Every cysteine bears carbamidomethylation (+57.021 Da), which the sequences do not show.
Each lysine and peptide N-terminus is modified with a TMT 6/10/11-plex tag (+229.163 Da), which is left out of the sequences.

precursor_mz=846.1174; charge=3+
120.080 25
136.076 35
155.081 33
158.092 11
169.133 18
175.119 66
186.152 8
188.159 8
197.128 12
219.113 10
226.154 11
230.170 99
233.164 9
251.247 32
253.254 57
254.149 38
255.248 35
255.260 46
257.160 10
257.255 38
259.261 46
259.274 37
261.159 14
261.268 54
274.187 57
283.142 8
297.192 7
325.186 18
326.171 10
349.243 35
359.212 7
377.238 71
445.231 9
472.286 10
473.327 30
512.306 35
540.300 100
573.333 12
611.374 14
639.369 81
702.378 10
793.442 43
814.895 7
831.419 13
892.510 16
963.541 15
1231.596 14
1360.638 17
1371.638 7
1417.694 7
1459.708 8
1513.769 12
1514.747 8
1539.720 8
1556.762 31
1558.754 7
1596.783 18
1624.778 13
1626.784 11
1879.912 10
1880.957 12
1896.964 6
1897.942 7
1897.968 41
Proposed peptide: FYVPGVAPVEFNREEAVEVR
Est. probability: 99%
Modifications: only the fixed ones
Monoisotopic mass: 2535.3325 Da
Mass error: -0.8 ppm
Explained intensity: 63%
Bonds covered: 11 of 19
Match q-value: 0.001
Species: Mytilus galloprovincialis
Observed mass: 2535.330 Da
Cleavage: one end was not made by the enzyme
Annotated peaks:
y1: 175.12
y2: 274.19
y5: 573.33
y6: 702.38
y7: 831.42
y17: 1897.97
b1: 377.24
b2: 540.30
b3: 639.37
b5: 793.44
b6: 892.51
b7: 963.54
y1-NH3: 158.09
y2-NH3: 257.16
y10-NH3: 1231.60
y11-NH3: 1360.64
y12-NH3: 1459.71
y13-NH3: 1556.76
y17-NH3: 1880.96
a1: 349.24
a2: 512.31
a3: 611.37
internal-PG: 155.08
internal-VP-CO: 169.13
internal-VP: 197.13
internal-VPG: 254.15
internal-PGVA: 325.19
internal-PVE: 326.17
F immonium: 120.08
Y immonium: 136.08
tag ion: 230.17

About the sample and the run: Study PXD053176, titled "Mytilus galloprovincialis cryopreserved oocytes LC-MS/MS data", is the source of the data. Biological source: Mytilus galloprovincialis. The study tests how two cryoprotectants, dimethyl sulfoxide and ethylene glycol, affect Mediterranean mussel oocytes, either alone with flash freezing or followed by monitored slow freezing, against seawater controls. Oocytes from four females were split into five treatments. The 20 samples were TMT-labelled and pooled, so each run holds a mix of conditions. Sample details: material: oocytes; multiplexed conditions: seawater control, DMSO 1.5 M, ethylene glycol 1.5 M, each cryoprotectant with flash freezing or monitored slow freezing; fraction: 5. Proteolysis: trypsin. The instrument used was LTQ Orbitrap Elite.